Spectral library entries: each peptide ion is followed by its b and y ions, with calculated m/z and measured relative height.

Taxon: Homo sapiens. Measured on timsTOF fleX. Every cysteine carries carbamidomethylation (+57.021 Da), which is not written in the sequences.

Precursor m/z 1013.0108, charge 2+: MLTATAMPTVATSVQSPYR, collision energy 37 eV
-----
• 417.217[100] b4
• 435.235[47] y3
• 522.267[70] y4
• 589.301[61] b6
• 650.326[54] y5
• 720.342[36] b7
• 817.395[11] b8
• 836.426[82] y7
• 918.442[53] b9
• 937.474[39] y8
• 1008.511[40] y9
• 1017.511[45] b10
• 1088.548[49] b11
• 1107.579[43] y10
• 1189.596[18] b12
• 1305.680[23] y12
-----

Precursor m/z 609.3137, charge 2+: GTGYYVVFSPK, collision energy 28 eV
-----
• 331.198[29] y3
• 478.266[65] y4
• 542.225[36] b5
• 577.334[88] y5
• 676.403[44] y6
• 839.466[100] y7
• 1059.551[12] y9
-----

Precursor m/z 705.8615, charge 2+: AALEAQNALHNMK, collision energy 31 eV
-----
• 385.208[50] b4
• 529.255[55] y4
• 713.376[52] y6
• 769.384[65] b8
• 827.419[100] y7
• 955.478[50] y8
• 1026.515[50] y9
• 1155.557[55] y10
-----

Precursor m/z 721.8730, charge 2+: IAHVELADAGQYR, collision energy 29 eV
-----
• 322.187[59] b3
• 338.182[100] y2
• 421.256[83] b4
• 550.298[59] b5
• 594.299[91] y5
• 709.326[77] y6
• 780.363[28] y7
• 893.448[57] y8
• 977.505[54] b10
• 1022.490[38] y9
• 1121.559[72] y10
-----

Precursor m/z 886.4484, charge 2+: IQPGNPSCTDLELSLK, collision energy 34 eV
-----
• 347.229[100] y3
• 510.267[54] b5
• 694.352[70] b7
• 702.440[11] y6
• 854.383[83] b8
• 1262.630[13] y11
• 1530.747[54] y14
-----